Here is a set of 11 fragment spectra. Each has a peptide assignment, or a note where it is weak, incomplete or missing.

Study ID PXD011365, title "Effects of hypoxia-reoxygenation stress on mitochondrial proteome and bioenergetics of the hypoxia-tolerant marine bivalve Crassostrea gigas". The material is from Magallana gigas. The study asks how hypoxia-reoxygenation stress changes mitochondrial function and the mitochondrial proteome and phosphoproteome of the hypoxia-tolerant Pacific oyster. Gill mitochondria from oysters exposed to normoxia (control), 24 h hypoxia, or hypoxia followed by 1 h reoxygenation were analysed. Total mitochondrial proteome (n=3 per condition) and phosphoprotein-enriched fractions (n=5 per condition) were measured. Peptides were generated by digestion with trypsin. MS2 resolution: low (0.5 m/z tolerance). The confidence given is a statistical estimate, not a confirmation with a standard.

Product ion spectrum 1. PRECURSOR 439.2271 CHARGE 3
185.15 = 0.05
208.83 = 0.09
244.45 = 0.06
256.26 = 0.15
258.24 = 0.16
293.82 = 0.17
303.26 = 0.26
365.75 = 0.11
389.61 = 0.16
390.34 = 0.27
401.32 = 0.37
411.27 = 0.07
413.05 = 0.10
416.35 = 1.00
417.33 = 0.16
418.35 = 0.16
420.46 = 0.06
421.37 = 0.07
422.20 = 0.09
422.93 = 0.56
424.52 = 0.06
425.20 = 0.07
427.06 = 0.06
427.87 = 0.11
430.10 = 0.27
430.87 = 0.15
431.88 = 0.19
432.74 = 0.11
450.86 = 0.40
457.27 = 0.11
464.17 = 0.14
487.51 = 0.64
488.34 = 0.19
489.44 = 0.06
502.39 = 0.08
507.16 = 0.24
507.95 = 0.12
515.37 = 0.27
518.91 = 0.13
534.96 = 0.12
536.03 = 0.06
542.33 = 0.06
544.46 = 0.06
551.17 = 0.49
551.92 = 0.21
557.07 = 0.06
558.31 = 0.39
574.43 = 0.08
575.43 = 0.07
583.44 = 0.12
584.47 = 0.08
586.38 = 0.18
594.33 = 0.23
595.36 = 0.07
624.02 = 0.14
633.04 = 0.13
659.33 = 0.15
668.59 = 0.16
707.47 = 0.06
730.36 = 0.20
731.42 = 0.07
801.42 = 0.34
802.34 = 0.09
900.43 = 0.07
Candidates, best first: {"MPESDVAAVIQR": 0.99}
Molecular formula: C55H94N16O19S
Monoisotopic mass: 1314.6602 Da
Mass error: -0.5 ppm
What each peak is: 416.35 y3, 450.86 b9^2, 401.32 b8^2, 801.42 b8, 515.37 y4, 303.26 y2, 730.36 b7, 586.38 y5, 293.82 y5^2, 417.33 y3 13C, 258.24 y4^2, 659.33 b6, 365.75 b7^2, 208.83 y3^2, 802.34 b8 13C, 731.42 b7 13C, 900.43 b9, 544.46 y10^2, 542.33 b5-H2O

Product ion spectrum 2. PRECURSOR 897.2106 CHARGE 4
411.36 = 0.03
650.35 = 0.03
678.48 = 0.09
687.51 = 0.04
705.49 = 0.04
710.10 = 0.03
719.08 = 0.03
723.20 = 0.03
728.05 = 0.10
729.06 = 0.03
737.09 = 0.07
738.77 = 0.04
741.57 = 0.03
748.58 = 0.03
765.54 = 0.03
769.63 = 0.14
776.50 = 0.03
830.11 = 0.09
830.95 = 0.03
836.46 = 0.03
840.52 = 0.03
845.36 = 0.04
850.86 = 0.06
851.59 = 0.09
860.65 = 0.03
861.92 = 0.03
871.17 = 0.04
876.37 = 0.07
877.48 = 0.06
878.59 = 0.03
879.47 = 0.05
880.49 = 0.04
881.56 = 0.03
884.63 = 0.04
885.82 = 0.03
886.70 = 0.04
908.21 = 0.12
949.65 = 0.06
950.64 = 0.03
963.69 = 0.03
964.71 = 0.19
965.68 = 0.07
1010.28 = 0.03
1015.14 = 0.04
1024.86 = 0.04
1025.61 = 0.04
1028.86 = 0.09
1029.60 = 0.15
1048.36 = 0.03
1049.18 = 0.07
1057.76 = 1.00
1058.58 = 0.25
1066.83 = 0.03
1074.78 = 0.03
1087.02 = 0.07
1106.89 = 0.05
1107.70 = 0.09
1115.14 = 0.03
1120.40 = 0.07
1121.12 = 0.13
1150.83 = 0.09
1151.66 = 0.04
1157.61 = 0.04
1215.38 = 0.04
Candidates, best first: {"LLTSEM(ox)GKPLAESVGELNYGAGFLELFAEEAKR": 0.99}
Molecular formula: C160H253N39O52S
Monoisotopic mass: 3584.8073 Da
Mass error: +1.7 ppm
What each peak is: 1057.76 y19^2, 964.71 y17^2, 769.63 y14^2, 908.21 y16^2, 1150.83 y21^2, 830.11 b16^2, 1087.02 b10, 850.86 y7, 1215.38 y22^2, 963.69 y8, 748.58 b7

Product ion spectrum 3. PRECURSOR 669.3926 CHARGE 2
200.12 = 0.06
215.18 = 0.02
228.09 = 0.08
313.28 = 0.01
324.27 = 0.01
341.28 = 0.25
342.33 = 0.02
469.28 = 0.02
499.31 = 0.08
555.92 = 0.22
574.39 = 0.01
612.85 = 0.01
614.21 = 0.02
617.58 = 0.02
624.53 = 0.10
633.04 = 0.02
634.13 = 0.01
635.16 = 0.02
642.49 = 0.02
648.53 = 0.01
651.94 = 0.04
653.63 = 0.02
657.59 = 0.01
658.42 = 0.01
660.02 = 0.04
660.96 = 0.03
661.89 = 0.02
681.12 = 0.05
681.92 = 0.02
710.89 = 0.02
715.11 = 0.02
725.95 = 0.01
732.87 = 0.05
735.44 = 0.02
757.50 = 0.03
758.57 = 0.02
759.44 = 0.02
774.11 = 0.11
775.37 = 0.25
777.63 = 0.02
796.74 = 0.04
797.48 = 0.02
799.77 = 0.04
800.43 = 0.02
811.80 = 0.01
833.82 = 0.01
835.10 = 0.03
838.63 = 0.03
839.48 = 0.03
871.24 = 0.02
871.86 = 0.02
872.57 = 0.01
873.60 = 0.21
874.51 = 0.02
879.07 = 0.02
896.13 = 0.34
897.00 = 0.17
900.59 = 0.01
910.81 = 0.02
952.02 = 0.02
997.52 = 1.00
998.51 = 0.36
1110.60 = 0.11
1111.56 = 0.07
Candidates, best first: {"NIIPDINLVQAK": 0.90}
Molecular formula: C60H104N16O18
Monoisotopic mass: 1336.7715 Da
Mass error: -0.6 ppm
What each peak is: 997.52 y9, 998.51 y9 13C, 341.28 b3, 555.92 y10^2, 1110.60 y10, 228.09 b2, 499.31 y9^2, 1111.56 y10 13C

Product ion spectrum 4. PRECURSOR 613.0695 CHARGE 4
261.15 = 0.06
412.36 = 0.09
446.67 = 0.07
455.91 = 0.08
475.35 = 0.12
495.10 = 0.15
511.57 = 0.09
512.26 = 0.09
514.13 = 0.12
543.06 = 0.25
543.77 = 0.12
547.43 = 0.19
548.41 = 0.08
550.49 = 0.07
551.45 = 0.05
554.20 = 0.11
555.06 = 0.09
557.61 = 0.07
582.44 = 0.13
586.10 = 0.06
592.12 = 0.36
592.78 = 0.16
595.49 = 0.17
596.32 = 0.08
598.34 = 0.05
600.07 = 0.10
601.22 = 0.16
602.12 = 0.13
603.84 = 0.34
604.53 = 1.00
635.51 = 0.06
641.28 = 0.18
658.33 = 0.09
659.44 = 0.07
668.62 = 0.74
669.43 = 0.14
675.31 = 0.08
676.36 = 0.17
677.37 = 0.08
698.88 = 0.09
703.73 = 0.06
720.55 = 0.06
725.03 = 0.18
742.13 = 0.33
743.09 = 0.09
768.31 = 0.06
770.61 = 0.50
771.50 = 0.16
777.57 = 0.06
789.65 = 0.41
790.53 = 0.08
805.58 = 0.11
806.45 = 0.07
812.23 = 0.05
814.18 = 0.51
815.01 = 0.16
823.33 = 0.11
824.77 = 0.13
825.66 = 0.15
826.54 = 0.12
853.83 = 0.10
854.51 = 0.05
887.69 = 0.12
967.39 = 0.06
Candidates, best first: {"QDIATFFSGFEIAPHGIM(ox)KPVK": 0.90}
Molecular formula: C114H173N27O31S
Monoisotopic mass: 2448.2512 Da
Mass error: -0.9 ppm
Protein's organism: Magallana gigas
What each peak is: 668.62 y12^2, 814.18 y15^2, 770.61 y14^2, 592.12 y16^3, 603.84 y11^2, 742.13 y13^2, 547.43 y10^2, 641.28 y17^3, 676.36 b6, 495.10 y13^3, 514.13 y14^3, 887.69 y16^2, 823.33 b7, 658.33 b6-H2O, 512.26 b5-NH3 or y9^2, 677.37 b6 13C, 967.39 b9

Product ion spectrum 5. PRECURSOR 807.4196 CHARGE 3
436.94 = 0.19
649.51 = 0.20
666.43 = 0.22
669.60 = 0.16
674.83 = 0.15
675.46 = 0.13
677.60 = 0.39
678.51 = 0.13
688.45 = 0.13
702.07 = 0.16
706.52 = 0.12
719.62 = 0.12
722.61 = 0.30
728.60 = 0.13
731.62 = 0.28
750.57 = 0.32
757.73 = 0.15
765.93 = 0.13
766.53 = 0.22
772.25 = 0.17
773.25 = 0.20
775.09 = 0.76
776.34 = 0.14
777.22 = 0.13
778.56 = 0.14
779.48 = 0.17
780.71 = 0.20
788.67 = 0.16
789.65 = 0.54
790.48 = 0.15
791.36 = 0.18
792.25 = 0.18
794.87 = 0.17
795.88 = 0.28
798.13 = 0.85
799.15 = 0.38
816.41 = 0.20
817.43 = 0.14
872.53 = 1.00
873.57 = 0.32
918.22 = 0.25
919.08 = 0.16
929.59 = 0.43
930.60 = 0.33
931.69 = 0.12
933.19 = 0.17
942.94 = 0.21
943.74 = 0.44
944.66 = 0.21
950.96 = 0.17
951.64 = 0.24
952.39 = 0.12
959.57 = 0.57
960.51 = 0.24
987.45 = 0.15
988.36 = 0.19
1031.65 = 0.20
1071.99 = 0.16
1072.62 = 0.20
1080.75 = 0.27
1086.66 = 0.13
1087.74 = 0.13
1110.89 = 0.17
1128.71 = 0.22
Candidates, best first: {"KLFSVTGNAEEGDLSPELAAIMK": 0.90}
Molecular formula: C106H174N26O36S
Monoisotopic mass: 2419.2305 Da
Mass error: +2.7 ppm
What each peak is: 872.53 y8, 775.09 b15^2 or y7, 959.57 y9, 873.57 y8 13C, 960.51 y9 13C, 1072.62 y10, 1071.99 b21^2, 674.83 b13^2

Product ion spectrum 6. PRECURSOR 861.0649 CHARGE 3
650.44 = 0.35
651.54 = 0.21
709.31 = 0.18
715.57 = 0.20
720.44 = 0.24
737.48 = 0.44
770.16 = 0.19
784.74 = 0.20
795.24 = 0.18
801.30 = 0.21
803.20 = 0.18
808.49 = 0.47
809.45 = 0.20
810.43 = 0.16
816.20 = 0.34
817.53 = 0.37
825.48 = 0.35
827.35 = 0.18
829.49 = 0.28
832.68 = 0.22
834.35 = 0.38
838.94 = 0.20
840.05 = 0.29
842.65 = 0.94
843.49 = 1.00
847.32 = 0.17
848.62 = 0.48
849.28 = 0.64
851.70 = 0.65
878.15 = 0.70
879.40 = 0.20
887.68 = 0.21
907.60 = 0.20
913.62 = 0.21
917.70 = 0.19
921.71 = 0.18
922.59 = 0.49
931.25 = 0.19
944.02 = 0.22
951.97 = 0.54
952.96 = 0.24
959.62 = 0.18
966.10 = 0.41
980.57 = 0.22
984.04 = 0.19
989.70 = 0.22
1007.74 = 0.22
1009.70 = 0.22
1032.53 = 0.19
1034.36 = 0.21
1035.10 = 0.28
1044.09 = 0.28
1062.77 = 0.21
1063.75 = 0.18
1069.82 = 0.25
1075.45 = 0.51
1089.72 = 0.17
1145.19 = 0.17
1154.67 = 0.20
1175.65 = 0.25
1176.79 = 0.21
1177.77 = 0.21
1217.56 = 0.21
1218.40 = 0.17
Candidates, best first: {"DEEYIPSEYSLSSDGNKQTKYK": 0.50, "LC(cam)YIALDFESEMQTAASSSSLEK selected as M+1": 0.10}
What each peak is, assuming the first: 808.49 b14^2, 834.35 b7

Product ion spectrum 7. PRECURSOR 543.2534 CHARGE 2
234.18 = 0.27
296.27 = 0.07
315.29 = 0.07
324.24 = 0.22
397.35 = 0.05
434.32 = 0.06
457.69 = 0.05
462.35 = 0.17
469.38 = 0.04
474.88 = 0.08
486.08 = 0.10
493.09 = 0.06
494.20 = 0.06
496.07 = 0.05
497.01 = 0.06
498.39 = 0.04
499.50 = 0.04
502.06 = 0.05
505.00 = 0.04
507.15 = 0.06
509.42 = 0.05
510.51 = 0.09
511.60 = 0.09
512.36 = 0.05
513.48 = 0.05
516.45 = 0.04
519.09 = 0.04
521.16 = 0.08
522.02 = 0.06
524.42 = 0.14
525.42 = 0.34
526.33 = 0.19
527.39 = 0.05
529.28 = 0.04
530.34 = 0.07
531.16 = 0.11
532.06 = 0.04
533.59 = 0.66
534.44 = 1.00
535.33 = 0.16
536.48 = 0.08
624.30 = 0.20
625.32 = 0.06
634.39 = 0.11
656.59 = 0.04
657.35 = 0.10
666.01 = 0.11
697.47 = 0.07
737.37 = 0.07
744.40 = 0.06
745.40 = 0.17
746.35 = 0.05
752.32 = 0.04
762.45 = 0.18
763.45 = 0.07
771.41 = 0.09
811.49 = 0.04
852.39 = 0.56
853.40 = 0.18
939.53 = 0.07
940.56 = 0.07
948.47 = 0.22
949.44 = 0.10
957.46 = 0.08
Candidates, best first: {"HWQGDIDSK": 0.99}
Molecular formula: C47H68N14O16
Monoisotopic mass: 1084.4938 Da
Mass error: -1.4 ppm
What each peak is: 534.44 precursor-H2O^2, 852.39 b7, 234.18 y2, 324.24 b2, 948.47 y8, 624.30 b5, 762.45 y7, 853.40 b7 13C, 462.35 y4, 745.40 y7-NH3, 634.39 y6, 949.44 y8 13C, 474.88 y8^2, 296.27 a2, 939.53 b8, 737.37 b6, 763.45 y7 13C, 625.32 b5 13C, 744.40 y7-H2O, 434.32 b3-H2O, 746.35 y7-NH3 13C, 509.42 b4

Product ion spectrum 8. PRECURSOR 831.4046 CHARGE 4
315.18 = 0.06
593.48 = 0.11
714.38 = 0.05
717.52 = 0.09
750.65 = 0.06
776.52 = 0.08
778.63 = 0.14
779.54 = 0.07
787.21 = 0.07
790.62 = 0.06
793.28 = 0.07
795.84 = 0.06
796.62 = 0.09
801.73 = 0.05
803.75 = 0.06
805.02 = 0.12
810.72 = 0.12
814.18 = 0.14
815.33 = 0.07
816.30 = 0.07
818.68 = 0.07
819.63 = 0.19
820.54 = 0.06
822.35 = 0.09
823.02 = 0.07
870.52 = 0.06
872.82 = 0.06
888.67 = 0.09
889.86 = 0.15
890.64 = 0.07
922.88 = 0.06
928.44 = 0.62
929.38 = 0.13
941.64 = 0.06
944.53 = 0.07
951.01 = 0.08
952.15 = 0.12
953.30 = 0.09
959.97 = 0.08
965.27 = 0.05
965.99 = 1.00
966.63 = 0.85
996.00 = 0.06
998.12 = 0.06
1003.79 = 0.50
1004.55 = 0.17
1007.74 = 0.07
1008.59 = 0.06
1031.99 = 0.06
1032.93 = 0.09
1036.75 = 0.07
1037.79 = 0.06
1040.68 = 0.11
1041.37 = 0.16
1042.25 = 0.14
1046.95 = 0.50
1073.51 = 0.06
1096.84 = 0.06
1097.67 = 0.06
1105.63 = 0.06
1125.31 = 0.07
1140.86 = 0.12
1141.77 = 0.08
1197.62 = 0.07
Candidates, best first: {"ANEILDDGTLAEEELMDELEKEEIPAHIR": 0.90}
Molecular formula: C141H228N36O54S
Monoisotopic mass: 3321.5922 Da
Mass error: -0.9 ppm
What each peak is: 965.99 y25^3, 928.44 y24^3, 1046.95 y27^3, 1003.79 y26^3, 1041.37 y17^2, 889.86 y23^3, 1140.86 y19^2, 593.48 y5, 1197.62 y20^2, 1105.63 y18^2, 315.18 b3

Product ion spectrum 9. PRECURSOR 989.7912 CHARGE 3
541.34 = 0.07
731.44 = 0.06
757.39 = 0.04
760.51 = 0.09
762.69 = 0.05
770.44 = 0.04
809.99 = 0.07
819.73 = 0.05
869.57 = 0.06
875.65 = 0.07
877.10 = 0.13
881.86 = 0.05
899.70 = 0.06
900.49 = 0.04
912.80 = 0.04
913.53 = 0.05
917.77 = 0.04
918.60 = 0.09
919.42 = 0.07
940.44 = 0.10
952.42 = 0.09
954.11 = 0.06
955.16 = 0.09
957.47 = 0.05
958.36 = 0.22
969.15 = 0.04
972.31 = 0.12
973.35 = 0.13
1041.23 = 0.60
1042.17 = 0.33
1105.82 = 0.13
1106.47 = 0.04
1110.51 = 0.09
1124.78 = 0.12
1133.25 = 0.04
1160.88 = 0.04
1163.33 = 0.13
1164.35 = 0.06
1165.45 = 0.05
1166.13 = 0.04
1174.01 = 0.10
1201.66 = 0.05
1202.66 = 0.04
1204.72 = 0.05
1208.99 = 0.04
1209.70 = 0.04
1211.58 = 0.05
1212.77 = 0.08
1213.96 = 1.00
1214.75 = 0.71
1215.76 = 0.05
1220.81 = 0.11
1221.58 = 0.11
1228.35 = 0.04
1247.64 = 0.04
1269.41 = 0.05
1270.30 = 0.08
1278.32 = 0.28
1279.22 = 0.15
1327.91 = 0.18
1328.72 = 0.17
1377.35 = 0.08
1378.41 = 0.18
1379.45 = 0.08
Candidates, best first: {"ITVVDDDEPGEFQFETPHAYADLSSGK": 0.90}
Molecular formula: C131H191N31O48
Monoisotopic mass: 2966.3458 Da
Mass error: +2.0 ppm
What each peak is: 1041.23 y19^2, 1278.32 y23^2, 1327.91 y24^2, 1163.33 y21^2, 1105.82 y20^2, 1220.81 y22^2, 918.60 y25^3, 955.16 y17-H2O^2, 952.42 y26^3, 1377.35 y25^2, 899.70 y16^2

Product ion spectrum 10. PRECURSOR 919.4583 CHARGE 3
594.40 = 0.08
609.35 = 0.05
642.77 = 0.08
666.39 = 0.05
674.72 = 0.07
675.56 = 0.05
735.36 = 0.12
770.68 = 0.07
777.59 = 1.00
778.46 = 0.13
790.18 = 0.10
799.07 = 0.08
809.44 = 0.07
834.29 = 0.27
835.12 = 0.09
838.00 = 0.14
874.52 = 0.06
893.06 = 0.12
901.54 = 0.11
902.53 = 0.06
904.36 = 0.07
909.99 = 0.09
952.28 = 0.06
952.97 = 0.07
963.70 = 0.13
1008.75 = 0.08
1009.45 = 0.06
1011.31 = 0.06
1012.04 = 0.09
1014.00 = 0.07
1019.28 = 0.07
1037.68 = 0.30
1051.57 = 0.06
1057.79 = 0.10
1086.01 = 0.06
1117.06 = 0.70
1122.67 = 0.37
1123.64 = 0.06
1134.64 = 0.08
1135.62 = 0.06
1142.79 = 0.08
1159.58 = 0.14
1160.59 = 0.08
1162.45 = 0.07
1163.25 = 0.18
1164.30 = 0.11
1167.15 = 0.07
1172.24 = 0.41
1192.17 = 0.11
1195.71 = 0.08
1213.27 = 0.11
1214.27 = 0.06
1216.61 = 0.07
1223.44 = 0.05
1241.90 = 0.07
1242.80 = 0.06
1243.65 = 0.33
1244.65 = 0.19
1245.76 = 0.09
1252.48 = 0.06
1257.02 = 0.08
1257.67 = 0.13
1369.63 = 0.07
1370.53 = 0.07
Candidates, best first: {"LSNVVGIGLPHMTIC(cam)DSQVGGYDVPK": 0.90}
Molecular formula: C120H194N32O38S2
Monoisotopic mass: 2755.3673 Da
Mass error: -5.2 ppm
What each peak is: 1172.24 y22^2, 1122.67 y21^2, 1037.68 y19^2, 834.29 y8, 735.36 y7, 835.12 y8 13C, 1257.02 b24^2, 1008.75 y18^2, 1011.31 b19^2, 952.28 y17^2

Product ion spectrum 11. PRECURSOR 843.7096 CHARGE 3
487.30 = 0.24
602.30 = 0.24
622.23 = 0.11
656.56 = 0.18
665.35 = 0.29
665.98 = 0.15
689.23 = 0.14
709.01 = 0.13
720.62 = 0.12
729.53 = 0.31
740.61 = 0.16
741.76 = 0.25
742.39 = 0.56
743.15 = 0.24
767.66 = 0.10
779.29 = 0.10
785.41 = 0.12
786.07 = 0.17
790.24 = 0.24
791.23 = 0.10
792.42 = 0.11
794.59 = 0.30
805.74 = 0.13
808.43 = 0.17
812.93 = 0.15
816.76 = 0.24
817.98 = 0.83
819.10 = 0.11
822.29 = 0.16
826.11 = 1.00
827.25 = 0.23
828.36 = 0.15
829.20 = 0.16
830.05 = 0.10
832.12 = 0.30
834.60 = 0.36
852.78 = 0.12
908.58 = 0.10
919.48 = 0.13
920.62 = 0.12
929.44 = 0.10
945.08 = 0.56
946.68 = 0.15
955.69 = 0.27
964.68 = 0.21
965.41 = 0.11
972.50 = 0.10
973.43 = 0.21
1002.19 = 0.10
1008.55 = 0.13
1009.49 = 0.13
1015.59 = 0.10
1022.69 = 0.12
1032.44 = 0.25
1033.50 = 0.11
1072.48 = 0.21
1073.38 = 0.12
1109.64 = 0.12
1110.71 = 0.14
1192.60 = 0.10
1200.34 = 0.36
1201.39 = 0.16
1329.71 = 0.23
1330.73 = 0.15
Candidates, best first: {"C(cam)DDSQGYFVQPTVIETSDPQDK": 0.90}
Molecular formula: C107H161N27O42S
Monoisotopic mass: 2528.1013 Da
Mass error: +2.2 ppm
What each peak is: 826.11 b7, 1200.34 b10, 729.53 y13^2, 665.35 y12^2, 1032.44 y9, 790.24 y7, 602.30 y5, 487.30 y4, 1329.71 y12, 827.25 b7 13C, 1072.48 b9, 973.43 b8, 964.68 b17^2, 1201.39 b10 13C, 1330.73 y12 13C, 689.23 y6, 919.48 y8, 1073.38 b9 13C, 852.78 y15^2, 1033.50 y9 13C, 779.29 y14^2, 791.23 y7 13C